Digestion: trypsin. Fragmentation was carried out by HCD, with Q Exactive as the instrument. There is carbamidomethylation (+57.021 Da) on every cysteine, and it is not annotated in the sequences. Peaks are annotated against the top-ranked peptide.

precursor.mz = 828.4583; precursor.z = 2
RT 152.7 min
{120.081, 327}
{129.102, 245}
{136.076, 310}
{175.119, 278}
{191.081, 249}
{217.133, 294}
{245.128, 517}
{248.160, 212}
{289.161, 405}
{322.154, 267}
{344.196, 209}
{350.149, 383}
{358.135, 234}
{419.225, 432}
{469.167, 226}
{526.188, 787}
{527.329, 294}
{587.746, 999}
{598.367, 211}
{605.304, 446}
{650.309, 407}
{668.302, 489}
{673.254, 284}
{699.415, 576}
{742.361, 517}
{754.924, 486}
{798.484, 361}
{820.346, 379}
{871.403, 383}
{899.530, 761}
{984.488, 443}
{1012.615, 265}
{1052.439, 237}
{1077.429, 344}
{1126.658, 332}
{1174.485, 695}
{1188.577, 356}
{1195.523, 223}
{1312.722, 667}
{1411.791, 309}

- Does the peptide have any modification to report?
  No, there is none to report.

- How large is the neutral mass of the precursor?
  Evaluating 2 × (m/z − 1.00728) gives 1654.902 Da.

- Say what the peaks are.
  120.08 imm(F), 175.12 y1, 217.13 a2, 245.13 b2, 344.20 b3, 527.33 y5, 598.37 y6, 699.42 y7, 754.92 y15^2, 798.48 y8, 899.53 y9, 1012.62 y10, 1126.66 y11, 1312.72 y13, 1411.79 y14

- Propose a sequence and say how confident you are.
  FPVGENLTVTAGPVVR
Est. probability: 99%

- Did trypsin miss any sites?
  No.

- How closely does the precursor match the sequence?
  Compared with the calculated m/z (828.4594), the error amounts to -1.3 ppm.

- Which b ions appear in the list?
  b2 and b3.

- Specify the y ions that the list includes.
  y1, y5, y6, y7, y8, y9, y10, y11, y13, y14 and y15.